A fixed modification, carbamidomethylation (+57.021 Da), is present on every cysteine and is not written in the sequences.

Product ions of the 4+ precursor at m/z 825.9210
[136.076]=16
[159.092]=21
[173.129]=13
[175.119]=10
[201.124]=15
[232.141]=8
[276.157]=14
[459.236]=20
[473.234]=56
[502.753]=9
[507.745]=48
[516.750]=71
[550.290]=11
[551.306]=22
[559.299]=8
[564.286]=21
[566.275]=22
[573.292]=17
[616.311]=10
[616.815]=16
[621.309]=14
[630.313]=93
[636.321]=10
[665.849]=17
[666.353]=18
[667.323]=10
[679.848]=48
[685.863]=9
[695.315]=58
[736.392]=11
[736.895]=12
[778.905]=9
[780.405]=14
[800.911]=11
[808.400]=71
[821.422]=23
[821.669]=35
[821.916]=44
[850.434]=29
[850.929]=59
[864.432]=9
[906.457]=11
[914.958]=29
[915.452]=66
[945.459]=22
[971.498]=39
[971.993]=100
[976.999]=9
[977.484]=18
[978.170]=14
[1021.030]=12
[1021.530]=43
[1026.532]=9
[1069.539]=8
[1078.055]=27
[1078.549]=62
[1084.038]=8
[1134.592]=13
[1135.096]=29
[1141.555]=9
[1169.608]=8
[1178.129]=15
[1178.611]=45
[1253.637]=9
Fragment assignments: {"y1 +R": 175.119, "y2 +G": 232.141, "y4 +YR": 551.306, "y4 2+": 276.157, "y10 2+": 636.321, "y11 2+ +V": 685.863, "y12 2+ +W": 778.905, "y14 2+ +GS": 850.929, "y15 2+ +E": 915.452, "y16 2+ +L": 971.993, "y17 2+ +V": 1021.530, "y18 2+ +N": 1078.549, "y19 2+ +L": 1135.096, "y20 2+ +S": 1178.611, "b4": 566.275, "b5 +E": 695.315, "b6 +I": 808.400, "b7 +H": 945.459, "b7 2+": 473.234, "b8 2+ +S": 516.750, "b9 2+ +L": 573.292, "b10 2+ +N": 630.313, "b11 2+ +V": 679.848, "b12 2+ +L": 736.392, "b13 2+ +E": 800.911, "y8-H2O": 977.484, "y10-H2O": 1253.637, "y18-H2O 2+": 1069.539, "y20-H2O 2+": 1169.608, "b8-H2O 2+": 507.745, "b9-H2O 2+": 564.286, "b10-H2O 2+": 621.309, "b15-NH3 2+": 864.432, "a5": 667.323, "a6": 780.405, "p-H2O 4+": 821.422, "p-NH3 4+": 821.669, "internal-SL-CO": 173.129, "internal-SL": 201.124, "imm(Y)": 136.076, "imm(W)": 159.092, "b12 2+ iso1": 736.895, "p-NH3 4+ iso1": 821.916}
Rank 1: FRFN[Deamidated]EIHSLNVLEGSWVLYELSN[Deamidated]YRGR
Assignment confidence: probable
Modified residues: deamidation on N4 and deamidation on N23; Calculated monoisotopic mass: 3299.6364 Da; Error: +5.6 ppm; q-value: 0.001; Species: Homo sapiens; Precursor neutral mass: 3299.655 Da

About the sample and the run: Sample organism: Homo sapiens. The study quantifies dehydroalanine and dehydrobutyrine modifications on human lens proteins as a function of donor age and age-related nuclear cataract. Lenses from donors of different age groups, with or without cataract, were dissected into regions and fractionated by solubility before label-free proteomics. Experimental condition: material: lens fiber cells; extract: urea-insoluble fraction; lens region: outer nucleus. The digest was prepared with trypsin. Setup: Q Exactive, HCD.